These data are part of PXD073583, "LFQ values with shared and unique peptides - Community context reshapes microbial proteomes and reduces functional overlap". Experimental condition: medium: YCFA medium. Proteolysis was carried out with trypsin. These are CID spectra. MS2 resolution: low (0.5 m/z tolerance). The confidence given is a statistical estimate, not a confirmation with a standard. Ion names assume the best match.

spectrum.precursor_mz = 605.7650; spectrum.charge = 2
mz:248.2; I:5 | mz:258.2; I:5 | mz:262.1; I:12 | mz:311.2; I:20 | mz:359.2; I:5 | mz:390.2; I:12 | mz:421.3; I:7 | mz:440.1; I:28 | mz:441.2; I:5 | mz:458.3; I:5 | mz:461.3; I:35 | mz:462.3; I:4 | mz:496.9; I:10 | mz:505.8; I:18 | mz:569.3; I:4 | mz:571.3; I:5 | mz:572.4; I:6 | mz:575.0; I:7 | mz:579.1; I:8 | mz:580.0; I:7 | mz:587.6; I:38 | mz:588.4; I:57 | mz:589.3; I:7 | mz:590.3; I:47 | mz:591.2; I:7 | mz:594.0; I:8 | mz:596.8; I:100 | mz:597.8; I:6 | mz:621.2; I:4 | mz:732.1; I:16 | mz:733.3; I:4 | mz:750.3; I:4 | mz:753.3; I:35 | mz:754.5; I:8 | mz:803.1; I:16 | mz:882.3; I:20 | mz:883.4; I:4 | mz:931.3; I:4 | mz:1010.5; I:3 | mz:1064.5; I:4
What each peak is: y2 +DK = 262.1, y3 +Q = 390.2, y4 +A = 461.3, y5 +E = 590.3, y6 +Y = 753.3, y7 +E = 882.3, y8 +Q = 1010.5, y8²⁺ = 505.8, b4 = 458.3, b5 +Y = 621.2, b6 +E = 750.3, y8-H2O²⁺ = 496.9, b3-H2O = 311.2, b4-H2O = 440.1, parent-H2O²⁺ = 596.8, y4 isotope = 462.3, y5 isotope = 591.2, y6 isotope = 754.5, y7 isotope = 883.4
Match: EAQEYEAQDK 99%
Modifications: none; Monoisotopic mass: 1209.5150 Da; Precursor mass error: +0.4 ppm; Matched intensity: 63%; Backbone bonds with an ion: 7 of 9; From protein: Chaperone protein DnaK (dnaK, A0A1M5Z975); Position in protein: 491-500; Order not fixed by the main ion series: E1-A2, D9-K10